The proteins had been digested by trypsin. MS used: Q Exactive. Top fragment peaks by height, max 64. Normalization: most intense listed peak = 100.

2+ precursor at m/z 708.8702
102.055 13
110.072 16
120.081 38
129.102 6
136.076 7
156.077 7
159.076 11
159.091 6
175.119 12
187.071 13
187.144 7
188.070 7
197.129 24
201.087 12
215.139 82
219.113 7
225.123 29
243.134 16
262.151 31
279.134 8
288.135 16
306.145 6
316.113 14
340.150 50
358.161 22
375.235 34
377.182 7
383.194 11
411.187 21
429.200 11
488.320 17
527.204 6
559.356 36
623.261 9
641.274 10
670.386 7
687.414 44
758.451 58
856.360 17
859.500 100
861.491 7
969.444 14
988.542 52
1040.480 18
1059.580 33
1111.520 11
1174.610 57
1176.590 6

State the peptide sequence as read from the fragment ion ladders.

A precursor at m/z 708.8702 with charge 2+ means a neutral mass of 1415.726 Da.

From the C-terminus, the y series, with water plus one proton (19.018) as its origin:
y1 175.119: +156.101 = R
y2 262.151: +87.032 = S
y3 375.235: +113.084 = L/I
y4 488.320: +113.085 = L/I
y5 559.356: +71.036 = A
y6 687.414: +128.058 = Q
y7 758.451: +71.037 = A
y8 859.500: +101.049 = T
y9 988.542: +129.042 = E
y10 1059.580: +71.038 = A
y11 1174.610: +115.030 = D
Taking the last y ion from MH+ leaves 242.12 = a gap consistent with E + L/I, or K + N

From the N-terminus, the b series, with one proton (1.007) as its origin:
b2 243.134: +242.127 = a gap consistent with E + L/I, or K + N
b3 358.161: +115.027 = D
b4 429.200: +71.039 = A

What the steps support is <242.127>DAETAQALLSR; they leave the rest open. L is written for L/I.

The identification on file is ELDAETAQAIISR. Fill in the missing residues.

Gap 242.127 -> EL (242.127)
Whole peptide: calculated 1415.726 Da, measured 1415.726.

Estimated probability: 0.99
Fragment matches: 859.500 y8 | 215.139 a2 | 758.451 y7 | 1174.610 y11 | 988.542 y9 | 340.150 b3-H2O | 687.414 y6 | 559.356 y5 | 375.235 y3 | 1059.580 y10 | 262.151 y2 | 225.123 b2-H2O | 358.161 b3 | 411.187 b4-H2O | 488.320 y4 | 243.134 b2 | 316.113 internal DAE | 102.055 a1 | 187.071 internal DA | 175.119 y1 | 201.087 internal AE | 159.076 internal DA-CO | 429.200 b4 | 641.274 b6-H2O | 670.386 y6-NH3